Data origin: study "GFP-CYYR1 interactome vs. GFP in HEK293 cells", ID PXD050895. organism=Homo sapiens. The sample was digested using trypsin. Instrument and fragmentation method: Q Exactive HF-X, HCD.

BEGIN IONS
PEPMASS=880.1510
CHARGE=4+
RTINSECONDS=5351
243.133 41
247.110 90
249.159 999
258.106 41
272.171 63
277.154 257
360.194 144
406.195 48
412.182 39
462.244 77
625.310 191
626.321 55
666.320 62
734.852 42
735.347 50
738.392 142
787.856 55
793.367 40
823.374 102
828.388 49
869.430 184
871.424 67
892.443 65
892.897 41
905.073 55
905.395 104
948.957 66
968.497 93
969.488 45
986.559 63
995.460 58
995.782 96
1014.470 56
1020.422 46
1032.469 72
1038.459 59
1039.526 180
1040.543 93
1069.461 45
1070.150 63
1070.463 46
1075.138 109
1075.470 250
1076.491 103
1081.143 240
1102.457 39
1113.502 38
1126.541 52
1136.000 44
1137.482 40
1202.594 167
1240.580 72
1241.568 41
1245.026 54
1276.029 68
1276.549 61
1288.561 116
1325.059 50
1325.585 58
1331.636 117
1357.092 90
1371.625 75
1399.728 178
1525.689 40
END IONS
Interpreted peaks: a2 = 249.159 | b2 = 277.154 | y27³⁺ = 1081.143 | y4 = 625.310 | y6 = 869.430 | y8 = 1039.526 | y9 = 1202.594 | y5 = 738.392 | y10 = 1331.636 | y21²⁺ = 1288.561 | y7 = 968.497 | y22²⁺ = 1357.092 | y3 = 462.244 | y15²⁺ = 948.957 | y10²⁺ = 666.320 | y25³⁺ = 995.460 | y16²⁺ = 1014.470 | y22³⁺ = 905.073 | y20²⁺ = 1245.026 | b23²⁺ = 1325.059 | b3 = 406.195 | y17-NH3²⁺ = 1070.463 | y18²⁺ = 1136.000 | y11²⁺ = 734.852 | internal EQ = 258.106 | internal IE = 243.133
Match: YIEQATVHSSMNEMLEEGHEYAVMLYTWR
Posterior probability: 0.99
Modifications: none | Theoretical neutral mass: 3516.5788 Da | Cleavages seen: 18 of 28 | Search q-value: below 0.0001 | Organism: Homo sapiens | Order not shown by the fragments: Y1-I2, A5-V7, S10-M11, N12-E13, L15-G18, T27-R29